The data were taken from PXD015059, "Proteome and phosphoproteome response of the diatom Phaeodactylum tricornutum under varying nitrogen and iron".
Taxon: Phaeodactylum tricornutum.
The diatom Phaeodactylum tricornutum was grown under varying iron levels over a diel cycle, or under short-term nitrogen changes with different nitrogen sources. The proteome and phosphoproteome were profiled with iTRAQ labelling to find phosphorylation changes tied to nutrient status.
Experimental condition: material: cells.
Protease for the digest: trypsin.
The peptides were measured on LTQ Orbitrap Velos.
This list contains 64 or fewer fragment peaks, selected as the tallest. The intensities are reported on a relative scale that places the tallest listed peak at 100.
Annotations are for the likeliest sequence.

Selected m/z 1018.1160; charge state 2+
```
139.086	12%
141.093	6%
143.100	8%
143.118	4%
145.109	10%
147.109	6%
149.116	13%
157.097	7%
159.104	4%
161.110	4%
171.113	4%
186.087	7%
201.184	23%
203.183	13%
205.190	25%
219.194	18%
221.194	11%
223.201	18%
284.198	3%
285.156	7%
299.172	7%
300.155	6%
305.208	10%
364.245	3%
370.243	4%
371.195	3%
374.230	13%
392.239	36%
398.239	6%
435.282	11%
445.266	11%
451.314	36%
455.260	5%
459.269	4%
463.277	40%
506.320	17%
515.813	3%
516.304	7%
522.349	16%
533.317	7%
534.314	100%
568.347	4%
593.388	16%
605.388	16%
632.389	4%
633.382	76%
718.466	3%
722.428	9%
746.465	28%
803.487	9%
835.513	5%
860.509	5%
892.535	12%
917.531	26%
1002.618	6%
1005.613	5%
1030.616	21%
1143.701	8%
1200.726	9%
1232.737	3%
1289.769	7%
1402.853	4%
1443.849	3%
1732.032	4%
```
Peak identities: 143.118 [internal AV-CO], 171.113 [internal AV], 285.156 [internal IGGG], 300.155 [internal GLE], 305.208 [whole tag], 364.245 [a1], 392.239 [b1], 435.282 [a2], 445.266 [b2-H2O], 451.314 [y1], 463.277 [b2], 506.320 [a3], 516.304 [b3-H2O], 522.349 [y2], 534.314 [b3], 593.388 [y3], 605.388 [a4], 633.382 [b4], 718.466 [a5], 722.428 [y4], 746.465 [b5], 803.487 [b6], 835.513 [y5], 860.509 [b7], 892.535 [y6], 917.531 [b8], 1002.618 [a9], 1005.613 [y7], 1030.616 [b9], 1143.701 [b10], 1200.726 [b11], 1232.737 [y10], 1289.769 [y11], 1402.853 [y12]
Possible peptides: {"[+304.2054]-SAAVIGGGLLGLEAAK[+304.2054]": "confident, 99%"}
Mods: an iTRAQ 8-plex tag on the N-terminus and an iTRAQ 8-plex tag on K16; Molecular formula: C77[13C]14H159N23[15N]2O26; Monoisotopic mass: 2034.2298 Da; Intensity explained: 69%; Bonds covered: 15 of 15; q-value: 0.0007; Organism: Phaeodactylum tricornutum; Precursor neutral mass: 2034.217 Da; Residues the ladder does not order: none